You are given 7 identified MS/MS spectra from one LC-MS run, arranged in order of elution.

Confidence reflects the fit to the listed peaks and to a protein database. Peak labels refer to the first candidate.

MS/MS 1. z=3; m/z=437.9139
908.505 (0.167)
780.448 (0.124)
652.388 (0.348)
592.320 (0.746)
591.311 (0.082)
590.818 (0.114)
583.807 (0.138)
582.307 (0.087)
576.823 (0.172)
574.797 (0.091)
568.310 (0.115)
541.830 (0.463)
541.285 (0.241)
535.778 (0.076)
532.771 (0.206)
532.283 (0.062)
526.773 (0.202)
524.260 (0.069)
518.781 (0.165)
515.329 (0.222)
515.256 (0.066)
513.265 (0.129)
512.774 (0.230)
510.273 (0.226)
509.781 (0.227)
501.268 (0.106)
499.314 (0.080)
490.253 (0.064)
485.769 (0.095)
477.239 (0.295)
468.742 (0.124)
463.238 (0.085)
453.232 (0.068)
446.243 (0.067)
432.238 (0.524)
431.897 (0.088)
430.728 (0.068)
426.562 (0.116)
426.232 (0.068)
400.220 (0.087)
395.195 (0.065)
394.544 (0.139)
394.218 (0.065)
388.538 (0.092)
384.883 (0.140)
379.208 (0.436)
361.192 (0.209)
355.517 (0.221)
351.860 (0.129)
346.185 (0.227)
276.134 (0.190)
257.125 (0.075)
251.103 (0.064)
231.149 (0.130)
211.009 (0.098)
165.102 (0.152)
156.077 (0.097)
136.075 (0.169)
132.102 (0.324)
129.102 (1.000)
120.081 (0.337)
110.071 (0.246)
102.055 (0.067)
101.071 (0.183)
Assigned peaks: 132.102 [y1] | 515.329 [y4] | 652.388 [y5] | 780.448 [y6] | 908.505 [y7] | 518.781 [y8++] | 592.320 [y9++] | 532.283 [b4] | 541.285 [b8++] | 590.818 [b9++] | 446.243 [y7-NH3++] | 510.273 [y8-NH3++] | 583.807 [y9-NH3++] | 515.256 [b4-NH3] | 468.742 [b7-NH3++] | 532.771 [b8-NH3++] | 582.307 [b9-NH3++] | 432.238 [precursor-NH3+++] | 101.071 [imm(Q)] | 110.071 [imm(H)] | 120.081 [imm(F)]
Proposed sequence: KFQQQHRQVL
P(correct): 99%

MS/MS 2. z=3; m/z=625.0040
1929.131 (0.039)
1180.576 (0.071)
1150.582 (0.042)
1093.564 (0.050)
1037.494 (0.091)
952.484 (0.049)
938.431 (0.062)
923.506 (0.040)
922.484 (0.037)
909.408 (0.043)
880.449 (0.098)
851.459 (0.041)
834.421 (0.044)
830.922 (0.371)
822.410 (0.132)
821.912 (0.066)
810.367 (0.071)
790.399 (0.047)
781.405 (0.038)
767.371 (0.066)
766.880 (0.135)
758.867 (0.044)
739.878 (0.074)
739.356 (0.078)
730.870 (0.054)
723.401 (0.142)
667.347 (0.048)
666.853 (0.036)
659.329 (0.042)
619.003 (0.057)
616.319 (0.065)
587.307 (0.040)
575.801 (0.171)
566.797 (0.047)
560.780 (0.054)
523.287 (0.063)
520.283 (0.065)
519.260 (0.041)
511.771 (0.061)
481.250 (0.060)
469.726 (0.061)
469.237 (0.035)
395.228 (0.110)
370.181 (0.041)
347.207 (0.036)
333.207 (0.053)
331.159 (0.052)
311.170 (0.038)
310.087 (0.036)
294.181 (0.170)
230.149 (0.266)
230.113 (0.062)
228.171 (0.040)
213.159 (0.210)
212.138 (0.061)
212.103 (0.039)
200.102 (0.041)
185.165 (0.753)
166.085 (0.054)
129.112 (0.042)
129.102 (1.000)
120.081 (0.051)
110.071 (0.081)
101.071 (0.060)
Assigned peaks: 166.085 [y1] | 294.181 [y2] | 395.228 [y3] | 523.287 [y4] | 723.401 [y6] | 851.459 [y7] | 922.484 [y8] | 1093.564 [y10] | 1180.576 [y11] | 659.329 [y12++] | 766.880 [y14++] | 830.922 [y15++] | 880.449 [y16++] | 587.307 [y16+++] | 213.159 [b2] | 347.207 [b6++] | 511.771 [b10++] | 1150.582 [b11] | 575.801 [b11++] | 739.878 [b14++] | 790.399 [b15++] | 834.421 [y7-NH3] | 821.912 [y15-H2O++] | 822.410 [y15-NH3++] | 566.797 [b11-H2O++] | 616.319 [b12-H2O++] | 666.853 [b13-H2O++] | 667.347 [b13-NH3++] | 730.870 [b14-H2O++] | 781.405 [b15-H2O++] | 185.165 [a2] | 619.003 [precursor-H2O+++] | 200.102 [internal-AQ] | 212.103 [internal-TQ-H2O] | 212.138 [internal-TK-H2O] | 228.171 [internal-VK] | 230.113 [internal-TQ] | 230.149 [internal-TK] | 331.159 [internal-TQT] | 481.250 [internal-KSQH] | 101.071 [imm(Q)] | 110.071 [imm(H)] | 120.081 [imm(F)]
Proposed sequence: IVKSQHSGNAQVTQTKF
P(correct): 99%

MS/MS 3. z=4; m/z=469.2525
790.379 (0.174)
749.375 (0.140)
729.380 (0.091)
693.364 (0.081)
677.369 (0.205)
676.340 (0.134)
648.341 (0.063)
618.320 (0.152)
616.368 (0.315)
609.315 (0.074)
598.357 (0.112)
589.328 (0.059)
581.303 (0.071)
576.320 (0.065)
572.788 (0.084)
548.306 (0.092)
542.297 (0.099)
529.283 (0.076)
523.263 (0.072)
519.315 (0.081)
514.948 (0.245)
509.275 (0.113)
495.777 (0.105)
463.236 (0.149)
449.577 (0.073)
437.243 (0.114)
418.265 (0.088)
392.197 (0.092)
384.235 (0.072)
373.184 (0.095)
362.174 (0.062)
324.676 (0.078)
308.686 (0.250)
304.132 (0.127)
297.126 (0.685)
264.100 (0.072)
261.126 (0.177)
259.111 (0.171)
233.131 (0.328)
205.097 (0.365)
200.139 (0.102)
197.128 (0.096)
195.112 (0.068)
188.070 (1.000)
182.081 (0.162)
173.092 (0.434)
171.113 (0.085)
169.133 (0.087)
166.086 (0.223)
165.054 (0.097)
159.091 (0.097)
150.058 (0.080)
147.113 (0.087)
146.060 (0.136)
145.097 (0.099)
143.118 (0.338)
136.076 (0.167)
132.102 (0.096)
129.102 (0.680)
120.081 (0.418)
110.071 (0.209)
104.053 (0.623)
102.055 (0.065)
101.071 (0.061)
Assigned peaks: 205.097 [y1] | 166.086 [b3++] | 572.788 [b11++] | 729.380 [b14++] | 101.071 [imm(Q)] | 159.091 [imm(W)]
Proposed sequence: DSKNRGVTGTQKGQIVW
P(correct): 90%

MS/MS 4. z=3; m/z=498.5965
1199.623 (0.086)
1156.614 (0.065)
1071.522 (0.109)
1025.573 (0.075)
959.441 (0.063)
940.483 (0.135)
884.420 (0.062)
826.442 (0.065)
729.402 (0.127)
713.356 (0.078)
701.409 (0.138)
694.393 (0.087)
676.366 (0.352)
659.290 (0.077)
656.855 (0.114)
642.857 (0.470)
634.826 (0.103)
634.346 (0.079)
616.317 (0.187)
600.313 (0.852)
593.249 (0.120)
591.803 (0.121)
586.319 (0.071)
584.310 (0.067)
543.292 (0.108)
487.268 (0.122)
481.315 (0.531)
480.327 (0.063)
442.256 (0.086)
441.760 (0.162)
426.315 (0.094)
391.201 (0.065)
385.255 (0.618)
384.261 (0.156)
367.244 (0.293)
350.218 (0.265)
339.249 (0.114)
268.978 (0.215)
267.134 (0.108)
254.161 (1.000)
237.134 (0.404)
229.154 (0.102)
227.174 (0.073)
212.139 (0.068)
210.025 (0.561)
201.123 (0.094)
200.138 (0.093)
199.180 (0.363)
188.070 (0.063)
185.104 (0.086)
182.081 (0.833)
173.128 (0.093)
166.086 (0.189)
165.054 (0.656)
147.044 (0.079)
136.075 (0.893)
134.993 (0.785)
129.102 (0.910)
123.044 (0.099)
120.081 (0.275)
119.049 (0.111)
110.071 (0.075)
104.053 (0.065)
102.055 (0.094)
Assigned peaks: 182.081 [y1] | 487.268 [b4] | 616.317 [b5] | 543.292 [b9++] | 1199.623 [b10] | 600.313 [b10++] | 656.855 [b11++] | 591.803 [b10-NH3++] | 102.055 [imm(E)] | 104.053 [imm(M)] | 136.075 [imm(Y)]
Proposed sequence: KMNIEALRENLY
P(correct): 90%

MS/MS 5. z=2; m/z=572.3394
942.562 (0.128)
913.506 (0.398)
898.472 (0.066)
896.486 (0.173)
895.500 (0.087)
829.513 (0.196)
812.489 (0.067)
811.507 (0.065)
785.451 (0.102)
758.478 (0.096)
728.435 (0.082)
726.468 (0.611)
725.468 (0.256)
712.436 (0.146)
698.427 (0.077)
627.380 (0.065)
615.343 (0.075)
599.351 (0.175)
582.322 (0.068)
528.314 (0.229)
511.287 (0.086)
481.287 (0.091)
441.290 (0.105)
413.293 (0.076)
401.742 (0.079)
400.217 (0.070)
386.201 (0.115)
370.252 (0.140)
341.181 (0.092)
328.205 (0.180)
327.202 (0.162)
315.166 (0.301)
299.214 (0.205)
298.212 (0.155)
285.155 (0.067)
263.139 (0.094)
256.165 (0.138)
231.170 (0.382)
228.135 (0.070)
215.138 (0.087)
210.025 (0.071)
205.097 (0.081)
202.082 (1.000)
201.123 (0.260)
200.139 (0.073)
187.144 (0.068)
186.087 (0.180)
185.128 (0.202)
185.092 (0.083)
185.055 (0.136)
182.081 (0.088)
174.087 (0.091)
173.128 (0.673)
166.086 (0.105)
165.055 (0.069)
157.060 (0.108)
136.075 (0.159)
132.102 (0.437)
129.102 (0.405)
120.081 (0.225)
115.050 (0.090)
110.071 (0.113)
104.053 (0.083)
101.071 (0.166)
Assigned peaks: 132.102 [y1] | 231.170 [y2] | 758.478 [y7] | 829.513 [y8] | 202.082 [b2] | 315.166 [b3] | 386.201 [b4] | 615.343 [b6] | 728.435 [b7] | 785.451 [b8] | 913.506 [b9] | 811.507 [y8-H2O] | 812.489 [y8-NH3] | 185.055 [b2-NH3] | 895.500 [b9-H2O] | 896.486 [b9-NH3] | 174.087 [a2] | 285.155 [internal-GQV] | 400.217 [internal-TIGQ] | 101.071 [imm(Q)]
Proposed sequence: SNLAKTIGQVL
P(correct): 99%

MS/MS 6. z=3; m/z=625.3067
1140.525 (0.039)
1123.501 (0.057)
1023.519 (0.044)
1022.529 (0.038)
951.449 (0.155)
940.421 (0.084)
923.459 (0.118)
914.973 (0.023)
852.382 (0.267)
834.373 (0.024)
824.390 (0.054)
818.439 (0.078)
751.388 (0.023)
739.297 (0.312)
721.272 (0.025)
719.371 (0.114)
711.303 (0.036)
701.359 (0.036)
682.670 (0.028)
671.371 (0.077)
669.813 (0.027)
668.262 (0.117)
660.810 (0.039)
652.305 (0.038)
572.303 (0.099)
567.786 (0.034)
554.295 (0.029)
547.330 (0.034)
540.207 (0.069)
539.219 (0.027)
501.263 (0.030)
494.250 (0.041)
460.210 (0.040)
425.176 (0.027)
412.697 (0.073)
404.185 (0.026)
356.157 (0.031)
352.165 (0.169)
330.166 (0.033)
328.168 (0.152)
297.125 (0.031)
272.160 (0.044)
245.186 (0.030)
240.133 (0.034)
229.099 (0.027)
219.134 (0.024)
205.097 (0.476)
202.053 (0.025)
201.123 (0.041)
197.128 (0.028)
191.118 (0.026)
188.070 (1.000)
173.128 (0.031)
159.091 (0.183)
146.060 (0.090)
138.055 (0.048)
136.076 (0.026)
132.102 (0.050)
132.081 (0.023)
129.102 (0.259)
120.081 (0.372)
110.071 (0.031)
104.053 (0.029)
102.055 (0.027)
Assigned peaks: 205.097 [y1] | 352.165 [y2] | 923.459 [y8] | 1022.529 [y9] | 425.176 [b4] | 540.207 [b5] | 668.262 [b6] | 739.297 [b7] | 852.382 [b8] | 951.449 [b9] | 1123.501 [b11] | 669.813 [b13++] | 834.373 [b8-H2O] | 660.810 [b13-H2O++] | 711.303 [a7] | 824.390 [a8] | 173.128 [internal-SL-CO] | 201.123 [internal-SL] | 272.160 [internal-SLA] | 102.055 [imm(E)] | 110.071 [imm(H)] | 120.081 [imm(F)] | 159.091 [imm(W)]
Proposed sequence: AESHDQALVGDKSLAFW
P(correct): 99%

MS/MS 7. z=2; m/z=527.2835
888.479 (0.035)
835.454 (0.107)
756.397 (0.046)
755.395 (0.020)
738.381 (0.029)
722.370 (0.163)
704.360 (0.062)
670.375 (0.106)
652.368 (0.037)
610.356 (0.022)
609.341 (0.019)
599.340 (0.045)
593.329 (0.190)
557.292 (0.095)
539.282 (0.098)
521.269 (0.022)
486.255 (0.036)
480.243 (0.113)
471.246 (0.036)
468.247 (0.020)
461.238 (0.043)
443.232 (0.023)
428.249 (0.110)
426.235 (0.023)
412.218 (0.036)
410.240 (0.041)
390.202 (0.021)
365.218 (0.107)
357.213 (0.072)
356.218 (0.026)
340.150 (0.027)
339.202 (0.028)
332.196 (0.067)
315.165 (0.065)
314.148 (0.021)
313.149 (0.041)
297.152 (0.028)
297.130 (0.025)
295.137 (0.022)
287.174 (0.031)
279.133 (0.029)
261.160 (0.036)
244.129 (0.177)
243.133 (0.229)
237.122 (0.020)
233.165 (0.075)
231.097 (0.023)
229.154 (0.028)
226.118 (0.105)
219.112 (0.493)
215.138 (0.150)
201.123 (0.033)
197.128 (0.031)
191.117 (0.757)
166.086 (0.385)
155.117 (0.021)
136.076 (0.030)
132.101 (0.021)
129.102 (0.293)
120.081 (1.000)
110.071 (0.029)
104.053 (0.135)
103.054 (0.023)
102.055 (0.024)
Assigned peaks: 166.086 [y1] | 237.122 [y2] | 365.218 [y3] | 480.243 [y4] | 593.329 [y5] | 722.370 [y6] | 835.454 [y7] | 219.112 [b2] | 332.196 [b3] | 461.238 [b4] | 888.479 [b8] | 704.360 [y6-H2O] | 443.232 [b4-H2O] | 191.117 [a2] | 215.138 [internal-LE-CO] | 233.165 [internal-FL-CO] | 243.133 [internal-LE] | 244.129 [internal-DK] | 261.160 [internal-FL] | 315.165 [internal-DKA] | 356.218 [internal-LEI] | 357.213 [internal-IDK] | 390.202 [internal-FLE] | 428.249 [internal-IDKA] | 471.246 [internal-LEID] | 486.255 [internal-EIDK] | 102.055 [imm(E)] | 120.081 [imm(F)]
Proposed sequence: AFLEIDKAF
P(correct): 99%

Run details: The sample was taken from Homo sapiens. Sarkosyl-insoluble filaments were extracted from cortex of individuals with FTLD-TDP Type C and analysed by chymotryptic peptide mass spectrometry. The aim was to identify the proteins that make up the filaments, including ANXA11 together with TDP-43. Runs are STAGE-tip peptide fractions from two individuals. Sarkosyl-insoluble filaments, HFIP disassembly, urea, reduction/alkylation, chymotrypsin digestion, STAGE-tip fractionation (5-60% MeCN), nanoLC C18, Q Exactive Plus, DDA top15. Sample conditions: material: prefrontal cortex, sarkosyl-insoluble filament extract; clinical group: FTLD-TDP type C; extract: sarkosyl-insoluble, chymotrypsin digest; fraction: 4. Enzyme: chymotrypsin. Precursors were fragmented using HCD; instrument: Q Exactive Plus.